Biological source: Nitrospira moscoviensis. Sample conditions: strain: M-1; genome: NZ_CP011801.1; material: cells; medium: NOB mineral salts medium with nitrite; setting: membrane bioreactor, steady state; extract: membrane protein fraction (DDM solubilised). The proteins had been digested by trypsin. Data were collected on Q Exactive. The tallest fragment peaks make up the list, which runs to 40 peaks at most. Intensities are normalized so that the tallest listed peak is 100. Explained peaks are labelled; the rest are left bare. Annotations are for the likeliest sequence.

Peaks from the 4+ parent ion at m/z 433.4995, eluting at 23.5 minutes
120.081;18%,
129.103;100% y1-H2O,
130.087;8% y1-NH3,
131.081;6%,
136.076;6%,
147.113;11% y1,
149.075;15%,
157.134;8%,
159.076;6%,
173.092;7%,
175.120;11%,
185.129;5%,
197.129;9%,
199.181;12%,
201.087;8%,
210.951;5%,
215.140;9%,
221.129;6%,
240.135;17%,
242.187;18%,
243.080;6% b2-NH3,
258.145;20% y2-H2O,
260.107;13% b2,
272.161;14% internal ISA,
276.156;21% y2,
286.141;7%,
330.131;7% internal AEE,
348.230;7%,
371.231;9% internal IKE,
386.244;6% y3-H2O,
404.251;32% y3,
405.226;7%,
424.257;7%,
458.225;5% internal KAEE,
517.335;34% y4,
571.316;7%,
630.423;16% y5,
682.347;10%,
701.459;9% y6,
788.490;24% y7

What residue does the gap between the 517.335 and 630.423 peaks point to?
The spacing comes out at 113.088. That corresponds to leucine or isoleucine (L/I), residue mass 113.084.

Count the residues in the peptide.
15 residues.

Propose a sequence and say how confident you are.
MQIKAEEISAIIKEK, probability 99%

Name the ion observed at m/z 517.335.
m/z 517.335 is due to y4, that is, the last 4 residues (IKEK), charge 1+.

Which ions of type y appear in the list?
y1, y2, y3, y4, y5, y6 and y7.